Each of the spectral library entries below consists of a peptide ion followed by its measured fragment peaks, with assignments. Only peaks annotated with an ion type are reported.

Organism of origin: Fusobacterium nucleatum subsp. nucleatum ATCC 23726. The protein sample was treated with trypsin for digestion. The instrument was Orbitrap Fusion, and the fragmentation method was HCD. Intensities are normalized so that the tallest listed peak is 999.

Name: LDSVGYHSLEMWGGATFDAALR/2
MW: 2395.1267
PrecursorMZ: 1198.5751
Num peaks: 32
175.119 491 y1
201.124 150 a2
215.139 214 internal LE-CO
225.099 163 internal HS
229.118 208 b2
243.134 149 internal LE
271.177 113 y2-NH3
298.140 160 b3-H2O
301.130 111 internal YH
316.151 165 b3
358.151 109 internal GYH
430.278 999 y4
467.226 128 internal HSLE
692.374 107 y6
744.369 232 a7
754.357 93 b7-H2O
772.365 242 b7
793.419 112 y7
841.384 163 b8-H2O
859.395 250 b8
881.425 121 y16²⁺
921.480 190 y9
978.502 753 y10
1101.520 206 b10
1164.580 569 y11
1232.565 119 b11
1295.622 466 y12
1424.664 376 y13
1537.746 282 y14
1538.753 291 y14 13C
1624.781 559 y15
1761.840 170 y16
Reliability: almost certain

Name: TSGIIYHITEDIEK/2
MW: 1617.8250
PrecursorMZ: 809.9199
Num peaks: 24
147.113 543 y1
171.077 189 b2-H2O
189.087 209 b2
228.098 861 b3-H2O
246.109 831 b3
258.145 741 y2-H2O
276.156 351 y2
331.199 999 a4
346.125 204 internal TED
359.194 640 b4
389.243 236 y3
414.215 673 internal IYH
459.210 228 internal ITED
492.755 213 y8²⁺
504.267 203 y4
734.359 738 y6
744.406 172 a7
772.401 365 b7
847.443 591 y7
885.486 246 b8
984.502 647 y8
1147.567 584 y9
1230.604 400 b11
1260.647 333 y10
Reliability: almost certain

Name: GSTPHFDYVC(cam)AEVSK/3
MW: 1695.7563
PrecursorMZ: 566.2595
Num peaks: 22
147.113 312 y1
216.135 136 y2-H2O
228.099 84 b3-H2O
234.145 563 y2
282.146 209 internal AEV-H2O
300.156 129 internal AEV
333.214 355 y3
361.119 856 internal C(cam)AE
400.163 114 internal HFD
444.247 202 y4-H2O
460.188 198 internal VC(cam)AE
462.258 242 y4
480.221 77 b5
497.216 382 internal PHFD
533.295 450 y5
660.281 151 internal PHFDY
693.326 999 y6
742.318 267 b7
792.395 112 y7
877.386 175 a8
887.372 119 b8-H2O
905.382 307 b8
Reliability: almost certain

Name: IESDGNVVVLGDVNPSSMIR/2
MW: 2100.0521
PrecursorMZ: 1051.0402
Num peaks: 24
175.120 359 y1
185.166 120 internal VL-CO
212.104 126 internal NP
213.161 126 internal VL
215.140 187 a2
243.135 260 b2
287.100 108 internal DGN
311.173 107 internal VNP
374.133 153 internal SDGN
386.169 121 internal DGNV
599.234 154 b6-NH3
673.336 109 y6-NH3
690.363 358 y6
698.304 116 b7-NH3
715.329 168 b7
804.406 211 y7
814.395 107 b8
903.475 630 y8
1018.509 210 y9
1075.523 976 y10
1188.607 922 y11
1287.677 999 y12
1386.743 718 y13
1485.810 157 y14
Reliability: highly likely

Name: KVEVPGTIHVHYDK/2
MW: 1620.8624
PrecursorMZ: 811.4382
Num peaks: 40
136.075 57 imm(Y)
147.113 97 y1
200.176 79 a2
201.123 101 internal VE-CO
210.160 77 b2-H2O
211.144 67 b2-NH3
228.171 110 b2
229.118 170 internal VE
237.135 63 internal HV
256.129 54 internal PGT
262.140 83 y2
273.135 47 internal HY-CO
301.130 135 internal HY
328.187 46 internal VEV
339.203 165 b3-H2O
340.187 62 b3-NH3
357.213 195 b3
369.213 47 internal PGTI
416.156 55 internal HYD
425.204 187 y3
428.287 325 a4
438.272 61 b4-H2O
456.282 262 b4
506.273 302 internal PGTIH
544.251 59 y4-H2O
562.262 360 y4
574.798 37 y10-H2O²⁺
583.802 109 y10²⁺
605.341 419 internal PGTIHV
661.331 164 y5
798.390 214 y6
911.474 54 y7
1032.620 40 a10
1060.617 63 b10
1069.545 99 y9
1148.586 102 y10-H2O
1166.595 999 y10
1265.663 94 y11
1376.693 58 y12-H2O
1394.706 120 y12
Reliability: almost certain